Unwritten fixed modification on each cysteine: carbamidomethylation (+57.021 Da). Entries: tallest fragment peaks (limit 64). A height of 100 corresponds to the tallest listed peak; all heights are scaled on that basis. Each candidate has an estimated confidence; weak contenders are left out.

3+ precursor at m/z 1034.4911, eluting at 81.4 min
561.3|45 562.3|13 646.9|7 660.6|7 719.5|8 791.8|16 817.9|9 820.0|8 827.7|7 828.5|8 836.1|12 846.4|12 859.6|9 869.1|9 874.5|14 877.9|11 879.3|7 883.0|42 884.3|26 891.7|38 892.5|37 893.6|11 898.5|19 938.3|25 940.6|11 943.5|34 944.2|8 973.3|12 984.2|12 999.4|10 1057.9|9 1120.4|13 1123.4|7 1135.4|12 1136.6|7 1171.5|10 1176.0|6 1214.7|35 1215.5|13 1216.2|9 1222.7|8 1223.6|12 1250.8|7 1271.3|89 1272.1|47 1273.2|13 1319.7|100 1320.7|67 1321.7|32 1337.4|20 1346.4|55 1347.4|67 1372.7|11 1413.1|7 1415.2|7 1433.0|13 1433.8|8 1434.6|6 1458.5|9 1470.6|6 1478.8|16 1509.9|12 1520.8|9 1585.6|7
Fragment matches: 561.3 [y5], 859.6 [y8 +NAI], 1135.4 [y10 +FE], 1222.7 [y11 +S], 1319.7 [y12 +P], 660.6 [y12^2], 1433.0 [y13 +L], 1346.4 [y24^2], 1458.5 [y26^2 +SH], 791.8 [b13^2], 891.7 [b15^2 +SL], 940.6 [b16^2 +P], 984.2 [b17^2 +S], 1057.9 [b18^2 +F], 1214.7 [b21^2 +ENA], 1271.3 [b22^2 +I], 1337.4 [y24-H2O^2], 883.0 [b15-H2O^2], 562.3 [y5 M+1], 1136.6 [y10 M+1], 1320.7 [y12 M+1], 1433.8 [y13 M+1]
Ranking:
#1 WSHPPSCIKTDCLSLPSFENAIPMGEK: highly likely, 90%
Mods: only the fixed ones
Elemental formula: C136H209N35O42S3
Precursor mass error: +1.9 ppm
Backbone bonds with an ion: 11 of 26
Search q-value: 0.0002
Protein: Complement factor H (CFH, P08603)
Location: 978-1004
Protein's organism: Homo sapiens
Measured neutral mass: 3100.451 Da

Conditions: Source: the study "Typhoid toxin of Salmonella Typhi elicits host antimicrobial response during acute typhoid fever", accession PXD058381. Source species: Homo sapiens. Experimental condition: material: blood plasma, immunodepleted of 14 abundant proteins. The digesting enzyme was trypsin. Fragment spectra were generated by CID and measured on LTQ Orbitrap Elite. Expect fragment mass errors of up to 0.5 m/z.